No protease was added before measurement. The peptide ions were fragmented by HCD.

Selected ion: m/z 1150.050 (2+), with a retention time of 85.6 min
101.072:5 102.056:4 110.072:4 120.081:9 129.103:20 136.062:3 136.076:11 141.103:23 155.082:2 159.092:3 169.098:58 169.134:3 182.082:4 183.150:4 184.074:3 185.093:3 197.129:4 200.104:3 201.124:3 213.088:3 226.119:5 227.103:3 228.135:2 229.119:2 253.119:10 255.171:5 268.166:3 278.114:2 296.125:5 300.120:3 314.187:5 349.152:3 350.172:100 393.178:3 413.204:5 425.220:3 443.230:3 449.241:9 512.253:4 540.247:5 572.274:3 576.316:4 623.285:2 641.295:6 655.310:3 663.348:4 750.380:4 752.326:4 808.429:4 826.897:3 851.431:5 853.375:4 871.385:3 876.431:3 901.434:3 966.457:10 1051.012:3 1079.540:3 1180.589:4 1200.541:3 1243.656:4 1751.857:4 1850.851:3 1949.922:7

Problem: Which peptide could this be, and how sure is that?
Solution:
* [Gln->pyro-Glu]-QSPPFTETLDTSSKGYQVPAY (almost certain)

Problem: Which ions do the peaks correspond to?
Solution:
101.07	Imm-Q
102.06	Imm-E
120.08	Imm-F
136.08	Imm-Y
141.10	int(PA-CO)
169.10	int(PA)
169.13	int(VP-CO)
182.08	y1
185.09	int(SP)
197.13	int(VP)
201.12	int(LD-CO)
228.14	int(QV)
229.12	int(LD)
253.12	y2
268.17	int(VPA)
278.11	b3-H2O
296.13	b3
349.15	int(GYQ)
350.17	y3
393.18	b4
443.23	int(PPFT)
449.24	y4
512.25	a5
540.25	b5
572.27	int(PPFTE)
623.29	b6-H2O
641.30	b6
752.33	b7-H2O
853.38	b8-H2O
871.39	b8
966.46	b9-H2O
1051.01	y19(2+)
1200.54	b11
1850.85	b17
1949.92	b18

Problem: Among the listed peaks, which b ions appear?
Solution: b3, b4, b5, b6, b8, b11, b17 and b18.

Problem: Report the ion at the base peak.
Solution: m/z 350.172 is due to y3, that is, the last 3 residues (PAY), charge 1+.

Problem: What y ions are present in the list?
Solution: y1, y2, y3, y4 and y19.